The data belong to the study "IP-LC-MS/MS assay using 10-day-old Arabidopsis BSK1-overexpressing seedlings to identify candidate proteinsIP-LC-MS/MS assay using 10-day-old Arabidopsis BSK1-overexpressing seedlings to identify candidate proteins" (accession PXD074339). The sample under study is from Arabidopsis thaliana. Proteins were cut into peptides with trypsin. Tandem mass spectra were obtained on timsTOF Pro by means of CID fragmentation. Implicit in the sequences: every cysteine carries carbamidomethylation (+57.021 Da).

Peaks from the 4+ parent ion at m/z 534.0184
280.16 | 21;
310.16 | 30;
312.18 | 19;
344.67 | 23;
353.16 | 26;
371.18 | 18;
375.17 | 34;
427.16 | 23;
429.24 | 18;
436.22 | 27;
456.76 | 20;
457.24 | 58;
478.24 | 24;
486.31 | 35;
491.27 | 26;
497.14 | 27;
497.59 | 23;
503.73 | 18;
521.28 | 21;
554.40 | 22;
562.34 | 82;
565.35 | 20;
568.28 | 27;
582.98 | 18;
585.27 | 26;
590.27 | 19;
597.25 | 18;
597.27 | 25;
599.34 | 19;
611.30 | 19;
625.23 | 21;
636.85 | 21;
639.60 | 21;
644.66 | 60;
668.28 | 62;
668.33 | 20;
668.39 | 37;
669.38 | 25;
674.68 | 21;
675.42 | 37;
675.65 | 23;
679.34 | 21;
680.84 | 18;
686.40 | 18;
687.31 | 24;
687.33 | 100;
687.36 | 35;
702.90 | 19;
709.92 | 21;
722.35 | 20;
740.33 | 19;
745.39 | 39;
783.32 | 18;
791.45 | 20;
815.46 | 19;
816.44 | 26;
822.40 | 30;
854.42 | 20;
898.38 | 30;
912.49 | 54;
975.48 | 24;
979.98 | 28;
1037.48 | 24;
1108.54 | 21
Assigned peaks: 590.27 [y4]; 687.31 [y5]; 912.49 [y7]; 745.39 [y12++]; 582.98 [y14+++]; 611.30 [b11++]; 979.98 [b17++]
Top candidate: IASDWAHTEPLPKPHYDR - 90%
PTMs: none; Precursor error: +0.3 ppm; Share of listed intensity explained: 11%; Bond coverage: 6 of 17; Residues whose order the peaks leave open: I1-D4, W5-A6, H7-L11, P12-K13, H15-D17